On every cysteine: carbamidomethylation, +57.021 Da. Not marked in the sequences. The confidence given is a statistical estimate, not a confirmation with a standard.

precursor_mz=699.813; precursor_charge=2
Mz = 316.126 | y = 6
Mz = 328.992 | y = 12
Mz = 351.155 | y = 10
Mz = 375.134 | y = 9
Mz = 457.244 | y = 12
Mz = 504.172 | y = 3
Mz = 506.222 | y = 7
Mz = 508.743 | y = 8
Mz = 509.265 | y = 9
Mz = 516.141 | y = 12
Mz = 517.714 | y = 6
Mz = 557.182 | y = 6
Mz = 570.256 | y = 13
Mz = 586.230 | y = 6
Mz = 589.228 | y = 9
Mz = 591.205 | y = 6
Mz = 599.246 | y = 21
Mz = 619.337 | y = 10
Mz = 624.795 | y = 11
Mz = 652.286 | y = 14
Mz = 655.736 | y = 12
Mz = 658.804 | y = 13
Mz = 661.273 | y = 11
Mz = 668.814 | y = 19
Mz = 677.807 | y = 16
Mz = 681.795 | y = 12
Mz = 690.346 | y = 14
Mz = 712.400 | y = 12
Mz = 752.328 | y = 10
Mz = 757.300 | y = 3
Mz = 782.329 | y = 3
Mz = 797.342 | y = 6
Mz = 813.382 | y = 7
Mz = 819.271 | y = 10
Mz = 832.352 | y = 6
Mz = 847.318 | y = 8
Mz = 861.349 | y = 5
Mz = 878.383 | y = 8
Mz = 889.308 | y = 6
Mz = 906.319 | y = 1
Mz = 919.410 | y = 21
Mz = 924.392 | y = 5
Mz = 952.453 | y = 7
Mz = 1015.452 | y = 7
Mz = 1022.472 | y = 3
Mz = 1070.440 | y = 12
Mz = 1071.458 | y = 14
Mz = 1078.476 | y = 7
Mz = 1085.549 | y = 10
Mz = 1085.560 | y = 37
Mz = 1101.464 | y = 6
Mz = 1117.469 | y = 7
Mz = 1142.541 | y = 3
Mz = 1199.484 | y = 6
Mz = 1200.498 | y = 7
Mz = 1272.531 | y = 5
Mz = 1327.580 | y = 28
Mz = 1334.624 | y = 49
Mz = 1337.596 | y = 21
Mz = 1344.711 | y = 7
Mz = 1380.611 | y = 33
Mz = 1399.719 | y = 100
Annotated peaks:
ion	m/z
y7	797.342
y9	1070.440
y10	1199.484
y11	1327.580
y8-CH4SO	919.410
b7-NH3	861.349
b9-H2O++	517.714
Candidate: AKESWEM(+15.99)SSAEK (prob. 90%)
Chemical formula: C58H91N15O23S; Share of listed intensity explained: 11%; Bond coverage: 4 of 11; Protein: Peptidyl-prolyl cis-trans isomerase FKBP4 (Fkbp4, P30416); Taxon: Mus musculus; Neutral mass: 1397.611 Da

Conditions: The analysed material came from Mus musculus. The study asks how loss of the transmembrane protein TMEM232 causes immotile, malformed sperm and male infertility in mice. Sperm from caudal epididymides of three Tmem232 knockout and three wild-type adult mice were compared by TMT-labelled quantitative proteomics. The sample: material: sperm from caudal epididymis; time: 8 weeks old; multiplexed genotypes: Tmem232 knockout and wild type. The peptides result from digestion with trypsin. MS/MS acquired on timsTOF Pro. Note that fragments of known charge are reported as if singly charged.